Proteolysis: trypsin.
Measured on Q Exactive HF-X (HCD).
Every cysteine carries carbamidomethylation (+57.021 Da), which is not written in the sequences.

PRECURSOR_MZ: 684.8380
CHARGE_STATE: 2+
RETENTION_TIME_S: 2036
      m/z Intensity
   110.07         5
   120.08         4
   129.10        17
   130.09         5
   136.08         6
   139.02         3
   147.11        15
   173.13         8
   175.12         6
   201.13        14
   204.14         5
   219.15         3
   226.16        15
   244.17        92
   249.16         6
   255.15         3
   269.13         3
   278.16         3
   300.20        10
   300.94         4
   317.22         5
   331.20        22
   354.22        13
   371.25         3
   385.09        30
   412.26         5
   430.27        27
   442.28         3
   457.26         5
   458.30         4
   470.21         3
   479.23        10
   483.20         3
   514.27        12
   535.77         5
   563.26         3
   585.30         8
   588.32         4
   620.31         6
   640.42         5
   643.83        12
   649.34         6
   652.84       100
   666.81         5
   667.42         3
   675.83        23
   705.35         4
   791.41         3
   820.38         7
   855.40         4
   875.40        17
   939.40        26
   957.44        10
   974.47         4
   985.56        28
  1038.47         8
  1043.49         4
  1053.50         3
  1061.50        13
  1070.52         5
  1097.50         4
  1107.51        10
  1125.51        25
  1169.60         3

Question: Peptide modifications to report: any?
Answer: Yes, the peptide bears oxidation on M6.

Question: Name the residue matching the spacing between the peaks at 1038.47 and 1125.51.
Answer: That is a gap of 87.04, so it matches serine (S) (residue mass 87.03).

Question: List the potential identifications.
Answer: ERLDYM[+15.9949]DVSPK 0.99

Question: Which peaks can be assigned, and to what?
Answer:
147.11,y1
244.17,y2
331.20,y3
430.27,y4
855.40,y7
620.31,y10 2+
514.27,b4
939.40,b7
470.21,b7 2+
1038.47,b8
1125.51,b9
563.26,b9 2+
129.10,y1-H2O
130.09,y1-NH3
226.16,y2-H2O
412.26,y4-H2O
791.41,y7-CH4SO
588.32,y10-CH4SO 2+
269.13,b2-NH3
875.40,b7-CH4SO
974.47,b8-CH4SO
1061.50,b9-CH4SO
371.25,a3
652.84,precursor-CH4SO 2+
675.83,precursor-H2O 2+
136.08,imm Y